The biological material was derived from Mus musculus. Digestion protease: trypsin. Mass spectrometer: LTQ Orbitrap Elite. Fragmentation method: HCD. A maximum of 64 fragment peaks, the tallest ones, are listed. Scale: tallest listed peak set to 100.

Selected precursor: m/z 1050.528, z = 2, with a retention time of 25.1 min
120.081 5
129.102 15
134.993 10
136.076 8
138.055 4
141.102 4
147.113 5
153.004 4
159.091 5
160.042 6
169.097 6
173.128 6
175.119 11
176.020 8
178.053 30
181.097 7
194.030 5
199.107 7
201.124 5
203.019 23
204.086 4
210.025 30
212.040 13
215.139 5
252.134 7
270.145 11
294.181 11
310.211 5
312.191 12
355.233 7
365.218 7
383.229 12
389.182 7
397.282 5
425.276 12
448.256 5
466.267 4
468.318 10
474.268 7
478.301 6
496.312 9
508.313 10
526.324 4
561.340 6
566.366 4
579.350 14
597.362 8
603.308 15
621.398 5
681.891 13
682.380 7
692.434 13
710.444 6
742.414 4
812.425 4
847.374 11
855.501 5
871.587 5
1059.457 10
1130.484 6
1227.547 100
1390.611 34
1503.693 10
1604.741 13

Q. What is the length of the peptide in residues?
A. The peptide has 19 residues.

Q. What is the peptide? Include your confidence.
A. APTLLTLYPAPDEDEAVER
Confidence in the match: secure, 99%
Alternatives: -

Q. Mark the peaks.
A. immonium Y = 136.08; a(2)+ = 141.10; b(2)+ = 169.10; y(1)+ = 175.12; int PT-H2O = 181.10; int PT = 199.11; int TL = 215.14; b(3)-H2O+ = 252.13; b(3)+ = 270.15; int PTL-H2O = 294.18; int PTL = 312.19; a(4)+ = 355.23; b(4)-H2O+ = 365.22; b(4)+ = 383.23; int PTLL = 425.28; a(5)+ = 468.32; y(4)+ = 474.27; b(5)-H2O+ = 478.30; b(5)+ = 496.31; int PTLLT = 526.32; b(6)-H2O+ = 579.35; b(6)+ = 597.36; y(5)+ = 603.31; b(7)-H2O+ = 692.43; b(7)+ = 710.44; y(7)+ = 847.37; b(8)-H2O+ = 855.50; y(9)+ = 1059.46; y(10)+ = 1130.48; y(11)+ = 1227.55; y(12)+ = 1390.61; y(13)+ = 1503.69; y(14)+ = 1604.74

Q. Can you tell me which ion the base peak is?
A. The ion at m/z 1227.547 is y(11)+, corresponding to the last 11 residues (PAPDEDEAVER), charge 1+.

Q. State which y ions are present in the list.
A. y1, y4, y5, y7, y9, y10, y11, y12, y13 and y14.